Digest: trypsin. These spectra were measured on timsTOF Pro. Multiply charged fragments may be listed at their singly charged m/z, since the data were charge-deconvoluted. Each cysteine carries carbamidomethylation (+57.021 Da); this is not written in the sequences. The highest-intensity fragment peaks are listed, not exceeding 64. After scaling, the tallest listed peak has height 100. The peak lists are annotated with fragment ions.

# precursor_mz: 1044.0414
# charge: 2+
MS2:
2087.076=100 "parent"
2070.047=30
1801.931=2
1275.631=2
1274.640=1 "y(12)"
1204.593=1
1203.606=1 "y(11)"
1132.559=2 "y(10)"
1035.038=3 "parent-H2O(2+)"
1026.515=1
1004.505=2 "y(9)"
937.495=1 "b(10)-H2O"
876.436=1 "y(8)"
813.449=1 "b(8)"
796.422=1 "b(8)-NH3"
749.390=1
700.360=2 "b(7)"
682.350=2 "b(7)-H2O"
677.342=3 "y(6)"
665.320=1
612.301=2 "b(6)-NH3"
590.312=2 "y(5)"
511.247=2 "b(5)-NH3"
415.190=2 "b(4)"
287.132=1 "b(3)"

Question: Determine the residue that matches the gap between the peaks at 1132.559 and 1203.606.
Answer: The observed gap, 71.047, agrees with the residue mass of alanine (A), 71.037.

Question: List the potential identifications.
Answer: QSAQLTALAAQQQASGKEEK
Confidence in the match: 99%

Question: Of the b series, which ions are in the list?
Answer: b3, b4, b7 and b8.

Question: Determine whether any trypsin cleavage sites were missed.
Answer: 1, after K17.

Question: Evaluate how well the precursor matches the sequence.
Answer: Since the calculated m/z is 1044.0400, the error works out to +1.3 ppm.